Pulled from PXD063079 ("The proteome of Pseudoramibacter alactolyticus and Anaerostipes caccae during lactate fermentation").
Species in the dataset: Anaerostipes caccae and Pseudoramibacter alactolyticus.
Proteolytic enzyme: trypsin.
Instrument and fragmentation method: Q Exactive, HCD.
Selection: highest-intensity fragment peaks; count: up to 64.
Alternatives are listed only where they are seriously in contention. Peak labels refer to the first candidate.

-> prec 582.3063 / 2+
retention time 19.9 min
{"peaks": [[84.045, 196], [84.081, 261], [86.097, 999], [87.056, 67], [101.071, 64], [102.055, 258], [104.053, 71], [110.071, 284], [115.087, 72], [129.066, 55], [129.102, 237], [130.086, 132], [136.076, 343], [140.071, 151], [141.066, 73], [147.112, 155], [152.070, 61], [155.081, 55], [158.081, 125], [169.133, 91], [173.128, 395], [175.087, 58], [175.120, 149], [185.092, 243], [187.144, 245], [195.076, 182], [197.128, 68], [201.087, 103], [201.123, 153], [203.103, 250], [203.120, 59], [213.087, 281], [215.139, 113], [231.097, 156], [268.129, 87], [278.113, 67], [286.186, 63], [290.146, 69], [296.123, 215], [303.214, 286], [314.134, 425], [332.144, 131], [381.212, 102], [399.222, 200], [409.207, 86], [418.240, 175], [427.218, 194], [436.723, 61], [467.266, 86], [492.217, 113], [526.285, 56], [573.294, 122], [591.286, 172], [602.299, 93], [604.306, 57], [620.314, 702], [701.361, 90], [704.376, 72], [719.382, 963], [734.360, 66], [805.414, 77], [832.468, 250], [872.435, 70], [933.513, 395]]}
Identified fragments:
84.05	imm. E-H2O
84.08	imm. K-NH3
86.10	imm. L/I
102.06	a1
129.10	y1-H2O
130.09	y1-NH3
147.11	y1
187.14	int(TI-CO)
197.13	int(TI-H2O)
203.10	a2
213.09	b2-H2O
215.14	int(TI)
231.10	b2
286.19	y2-NH3
303.21	y2
314.13	b3-H2O
332.14	b3
418.24	y3
427.22	b4-H2O
526.29	b5-H2O
602.30	y4-H2O
620.31	y4
719.38	y5
832.47	y6
933.51	y7
Assignment: ETTIVW(ox)DRK (probable, 90%)
Elemental formula: C51H82N14O17
Precursor mass error: -0.2 ppm
Share of listed intensity explained: 60%
Bond coverage: 7 of 8
Protein match: Glycerol kinase (glpK, E6MJW5)
Species: Pseudoramibacter alactolyticus
Precursor neutral mass: 1162.598 Da